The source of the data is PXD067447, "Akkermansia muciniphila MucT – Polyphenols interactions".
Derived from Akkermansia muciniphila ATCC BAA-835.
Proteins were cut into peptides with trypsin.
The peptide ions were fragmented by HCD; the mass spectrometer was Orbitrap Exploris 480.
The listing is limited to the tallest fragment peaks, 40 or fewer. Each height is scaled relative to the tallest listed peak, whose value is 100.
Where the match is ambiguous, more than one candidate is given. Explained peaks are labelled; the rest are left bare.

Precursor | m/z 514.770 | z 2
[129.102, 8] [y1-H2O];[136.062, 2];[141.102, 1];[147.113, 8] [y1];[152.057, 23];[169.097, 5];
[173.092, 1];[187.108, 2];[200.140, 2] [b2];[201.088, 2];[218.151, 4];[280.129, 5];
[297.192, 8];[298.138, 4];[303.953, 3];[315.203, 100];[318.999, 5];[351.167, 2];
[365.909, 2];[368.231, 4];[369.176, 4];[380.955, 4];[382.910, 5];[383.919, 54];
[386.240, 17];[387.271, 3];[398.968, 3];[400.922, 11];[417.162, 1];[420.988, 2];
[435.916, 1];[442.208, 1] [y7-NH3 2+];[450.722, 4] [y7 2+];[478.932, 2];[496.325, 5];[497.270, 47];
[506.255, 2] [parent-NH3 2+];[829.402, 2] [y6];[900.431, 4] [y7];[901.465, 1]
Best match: KAEEMHRK
Confidence: 0.90
Runners-up: none
Mods: none
Molecular formula: C42H73N15O13S
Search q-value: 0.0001
Protein match: Sel1 domain protein repeat-containing protein (Amuc_1976, B2UNS3)
Taxon: Akkermansia muciniphila